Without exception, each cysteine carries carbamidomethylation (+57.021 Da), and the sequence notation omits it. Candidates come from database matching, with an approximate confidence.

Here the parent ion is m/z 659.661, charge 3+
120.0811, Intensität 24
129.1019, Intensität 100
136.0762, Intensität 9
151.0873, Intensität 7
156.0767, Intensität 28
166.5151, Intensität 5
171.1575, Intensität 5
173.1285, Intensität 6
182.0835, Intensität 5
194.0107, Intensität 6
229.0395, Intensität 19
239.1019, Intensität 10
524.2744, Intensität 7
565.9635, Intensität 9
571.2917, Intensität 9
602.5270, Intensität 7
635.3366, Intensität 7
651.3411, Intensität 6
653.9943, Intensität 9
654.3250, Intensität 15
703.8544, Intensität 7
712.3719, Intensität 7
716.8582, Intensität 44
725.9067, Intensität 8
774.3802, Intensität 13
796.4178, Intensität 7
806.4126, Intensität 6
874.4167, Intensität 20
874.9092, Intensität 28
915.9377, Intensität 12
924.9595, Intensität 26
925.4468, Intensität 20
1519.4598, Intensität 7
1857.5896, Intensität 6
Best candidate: KTAEN(+0.98)FRALSTGEKGFGY
Estimated probability: 85%
Lower-ranked matches: none of these (15%)
Modifications: deamidation on N5 | Theoretical neutral mass: 1975.9640 Da | Matched intensity: 42% | Bond coverage: 8 of 17 | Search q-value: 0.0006 | From protein: Peptidyl-prolyl cis-trans isomerase A (PPIA, P62937) | Measured neutral mass: 1975.961 Da | Residues the ladder does not order: A3-E4, F6-E13, K14-G15
Explained peaks:
120.0811, Intensität 24 [F immonium]
129.1019, Intensität 100 [?]
136.0762, Intensität 9 [Y immonium]
151.0873, Intensität 7 [?]
156.0767, Intensität 28 [?]
166.5151, Intensität 5 [?]
171.1575, Intensität 5 [?]
173.1285, Intensität 6 [?]
182.0835, Intensität 5 [y1]
194.0107, Intensität 6 [?]
229.0395, Intensität 19 [?]
239.1019, Intensität 10 [y2]
524.2744, Intensität 7 [?]
565.9635, Intensität 9 [?]
571.2917, Intensität 9 [y5]
602.5270, Intensität 7 [?]
635.3366, Intensität 7 [?]
651.3411, Intensität 6 [?]
653.9943, Intensität 9 [p-NH3^3]
654.3250, Intensität 15 [p-NH3^3 iso1]
703.8544, Intensität 7 [b13^2]
712.3719, Intensität 7 [?]
716.8582, Intensität 44 [y13^2]
725.9067, Intensität 8 [?]
774.3802, Intensität 13 [y14^2]
796.4178, Intensität 7 [b15^2]
806.4126, Intensität 6 [?]
874.4167, Intensität 20 [y16^2]
874.9092, Intensität 28 [?]
915.9377, Intensität 12 [y17-H2O^2]
924.9595, Intensität 26 [y17^2]
925.4468, Intensität 20 [?]
1519.4598, Intensität 7 [?]
1857.5896, Intensität 6 [?]

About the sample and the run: The sample originates from Homo sapiens. Conditions of this sample: material: frontal cortex; clinical group: Alzheimer's disease. The protease here was Lys-N. Run on Orbitrap Eclipse, fragmented with HCD.